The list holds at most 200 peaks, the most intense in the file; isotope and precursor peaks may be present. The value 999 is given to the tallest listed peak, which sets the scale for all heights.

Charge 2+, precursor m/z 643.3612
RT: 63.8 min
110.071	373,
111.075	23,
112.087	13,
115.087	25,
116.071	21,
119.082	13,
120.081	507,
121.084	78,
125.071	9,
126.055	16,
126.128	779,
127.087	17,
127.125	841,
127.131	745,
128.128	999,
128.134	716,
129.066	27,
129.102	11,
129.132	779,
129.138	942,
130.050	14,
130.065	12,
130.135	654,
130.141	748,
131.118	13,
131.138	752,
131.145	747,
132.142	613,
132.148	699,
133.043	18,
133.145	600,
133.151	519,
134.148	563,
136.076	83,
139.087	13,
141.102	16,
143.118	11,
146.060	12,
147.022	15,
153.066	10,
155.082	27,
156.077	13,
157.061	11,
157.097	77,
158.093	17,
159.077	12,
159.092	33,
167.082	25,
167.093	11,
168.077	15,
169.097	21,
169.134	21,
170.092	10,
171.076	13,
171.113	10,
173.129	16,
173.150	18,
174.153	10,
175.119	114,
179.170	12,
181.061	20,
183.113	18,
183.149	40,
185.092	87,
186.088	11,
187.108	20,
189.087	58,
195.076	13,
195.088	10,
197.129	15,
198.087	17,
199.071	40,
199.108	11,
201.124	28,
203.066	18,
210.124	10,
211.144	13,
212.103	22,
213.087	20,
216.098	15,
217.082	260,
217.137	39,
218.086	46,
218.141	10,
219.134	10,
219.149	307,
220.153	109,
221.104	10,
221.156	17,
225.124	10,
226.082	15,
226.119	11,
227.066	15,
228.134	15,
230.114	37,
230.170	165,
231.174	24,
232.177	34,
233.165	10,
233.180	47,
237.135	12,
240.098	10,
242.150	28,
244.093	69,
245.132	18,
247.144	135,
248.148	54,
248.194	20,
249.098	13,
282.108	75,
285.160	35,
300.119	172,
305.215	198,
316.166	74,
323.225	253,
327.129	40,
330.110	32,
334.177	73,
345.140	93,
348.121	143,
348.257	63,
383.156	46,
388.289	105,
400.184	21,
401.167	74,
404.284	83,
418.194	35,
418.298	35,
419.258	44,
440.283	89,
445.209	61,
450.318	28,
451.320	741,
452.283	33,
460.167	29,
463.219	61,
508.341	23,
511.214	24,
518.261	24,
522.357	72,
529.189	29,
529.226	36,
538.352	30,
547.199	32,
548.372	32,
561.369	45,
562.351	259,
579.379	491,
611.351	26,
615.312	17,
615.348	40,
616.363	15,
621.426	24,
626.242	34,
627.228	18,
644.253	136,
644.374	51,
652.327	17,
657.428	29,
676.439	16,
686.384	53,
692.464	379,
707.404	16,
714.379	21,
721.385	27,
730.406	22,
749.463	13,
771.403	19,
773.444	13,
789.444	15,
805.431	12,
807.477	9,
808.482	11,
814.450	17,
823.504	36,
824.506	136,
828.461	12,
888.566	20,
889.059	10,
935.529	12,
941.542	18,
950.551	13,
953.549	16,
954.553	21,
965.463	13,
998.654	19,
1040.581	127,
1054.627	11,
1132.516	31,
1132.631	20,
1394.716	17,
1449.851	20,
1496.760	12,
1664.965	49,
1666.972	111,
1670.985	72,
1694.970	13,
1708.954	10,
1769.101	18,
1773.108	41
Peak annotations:
  451.32 y1 +K[TMTpro]
  579.38 y2 +Q
  692.46 y3 +L
  823.50 y4 +M
  247.14 b2 +FV
  334.18 b3 +S
  463.22 b4 +E
  561.37 y2-H2O
  562.35 y2-NH3
  316.17 b3-H2O
  445.21 b4-H2O
  219.15 a2
  330.11 SEM-H2O internal
  348.12 SEM internal
  120.08 imm(F)
  305.22 tag ion
  126.13 reporter
  127.13 reporter
  127.13 reporter
  128.13 reporter
  128.13 reporter
  129.13 reporter
  129.14 reporter
  130.14 reporter
  130.14 reporter
  131.14 reporter
  131.15 reporter
  132.14 reporter
  132.15 reporter
  133.15 reporter
  133.15 reporter
  134.15 reporter
  121.08 imm(F) iso1
  220.15 a2 iso1
  221.16 a2 iso2
  248.15 b2 iso1
Hits:
- FVSEMLQK[TMTpro] [confident]
PTMs: a TMTpro tag on K8 | Molecular formula: C52[13C]7H97N11[15N]2O16S | Monoisotopic mass: 1284.7072 Da | Precursor error: +0.5 ppm | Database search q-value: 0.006 | From protein: Guanine deaminase (Gda, Q9WTT6) | Location: 194-201 | Order not shown by the fragments: F1-V2

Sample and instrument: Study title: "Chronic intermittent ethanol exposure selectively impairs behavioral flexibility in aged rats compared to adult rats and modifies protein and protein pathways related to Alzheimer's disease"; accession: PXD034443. The sample material stems from Rattus norvegicus. Sample conditions: material: hippocampus; time: young adult (8 weeks old at start); tmt mix: ethanol gavage and water gavage rats; fraction: 6. Digest: trypsin. Instrument = Q Exactive HF.